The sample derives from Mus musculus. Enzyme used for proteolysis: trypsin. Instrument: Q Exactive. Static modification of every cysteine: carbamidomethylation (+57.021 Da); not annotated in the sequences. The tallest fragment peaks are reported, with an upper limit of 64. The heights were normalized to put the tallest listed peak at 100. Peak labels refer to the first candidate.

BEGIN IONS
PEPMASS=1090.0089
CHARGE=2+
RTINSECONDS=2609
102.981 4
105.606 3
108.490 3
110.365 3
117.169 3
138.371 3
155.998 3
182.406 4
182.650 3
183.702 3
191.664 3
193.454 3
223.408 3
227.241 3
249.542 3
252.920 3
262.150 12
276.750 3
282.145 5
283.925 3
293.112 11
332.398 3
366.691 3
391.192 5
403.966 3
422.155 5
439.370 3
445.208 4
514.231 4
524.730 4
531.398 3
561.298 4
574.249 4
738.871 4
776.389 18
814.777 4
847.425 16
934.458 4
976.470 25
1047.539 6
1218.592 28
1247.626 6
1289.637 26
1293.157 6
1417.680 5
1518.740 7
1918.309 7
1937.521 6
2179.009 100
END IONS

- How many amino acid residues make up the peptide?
  18 residues in total.

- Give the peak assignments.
  y2 +SR = 262.150 | y3 +E = 391.192 | y4 +K[+42.0106] = 561.298 | y6 +SQ = 776.389 | y7 +A = 847.425 | y8 +E = 976.470 | y10 +EL = 1218.592 | y11 +A = 1289.637 | y12 +Q = 1417.680 | y13 +T = 1518.740 | b4-18 = 514.231 | precursor = 2179.009 | int(YEE) = 422.155

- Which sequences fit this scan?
  [-17.0265]-QKYEETQAELEASQK[+42.0106]ESR (confidence 98%)

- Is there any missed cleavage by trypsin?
  n = 1; after K2.

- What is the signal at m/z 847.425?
  The peak at m/z 847.425 belongs to y7, i.e. the last 7 residues (ASQKESR), charge 1+.

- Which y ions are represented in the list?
  y2, y3, y4, y6, y7, y8, y10, y11, y12 and y13.